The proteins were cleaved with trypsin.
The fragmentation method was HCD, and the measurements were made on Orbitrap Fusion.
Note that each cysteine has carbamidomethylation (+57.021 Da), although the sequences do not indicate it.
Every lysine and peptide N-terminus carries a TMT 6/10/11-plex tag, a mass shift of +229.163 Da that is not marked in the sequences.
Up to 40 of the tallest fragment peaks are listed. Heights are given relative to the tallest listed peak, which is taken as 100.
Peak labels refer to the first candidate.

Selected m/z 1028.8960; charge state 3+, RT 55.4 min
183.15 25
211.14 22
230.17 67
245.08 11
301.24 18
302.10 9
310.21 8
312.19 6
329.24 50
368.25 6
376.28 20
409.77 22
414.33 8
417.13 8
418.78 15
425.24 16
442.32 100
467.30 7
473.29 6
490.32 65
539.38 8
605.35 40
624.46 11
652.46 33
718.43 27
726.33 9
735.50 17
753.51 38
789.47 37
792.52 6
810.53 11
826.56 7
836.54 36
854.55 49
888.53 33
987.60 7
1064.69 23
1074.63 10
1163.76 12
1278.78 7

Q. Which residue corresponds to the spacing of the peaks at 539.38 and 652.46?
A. Spacing 113.08 -> leucine or isoleucine (L/I), residue mass 113.08.

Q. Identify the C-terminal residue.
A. K, that is, lysine.

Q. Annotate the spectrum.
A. 376.28 -> y1; 490.32 -> y2; 605.35 -> y3; 718.43 -> y4; 789.47 -> y5; 888.53 -> y6; 987.60 -> y7; 1074.63 -> y8; 329.24 -> b1; 442.32 -> b2; 539.38 -> b3; 652.46 -> b4; 753.51 -> b5; 854.55 -> b6; 1064.69 -> b8; 1163.76 -> b9; 1278.78 -> b10; 473.29 -> y2-NH3; 735.50 -> b5-H2O; 836.54 -> b6-H2O; 301.24 -> a1; 414.33 -> a2; 624.46 -> a4; 826.56 -> a6; 183.15 -> internal LP-CO; 211.14 -> internal LP; 245.08 -> internal ED; 302.10 -> internal DGE; 310.21 -> internal PLV; 312.19 -> internal PLT; 417.13 -> internal DGED; 425.24 -> internal PLVD; 230.17 -> intact tag

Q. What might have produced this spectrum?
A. {"VLPLTTPLVDGEDESSGASVVAIDNK": "near certain, 99%"}

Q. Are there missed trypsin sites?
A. Zero missed sites.

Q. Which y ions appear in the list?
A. y1, y2, y3, y4, y5, y6, y7 and y8.

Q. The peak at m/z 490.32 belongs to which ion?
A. m/z 490.32 corresponds to y2, i.e. the last 2 residues (NK), charge 1+.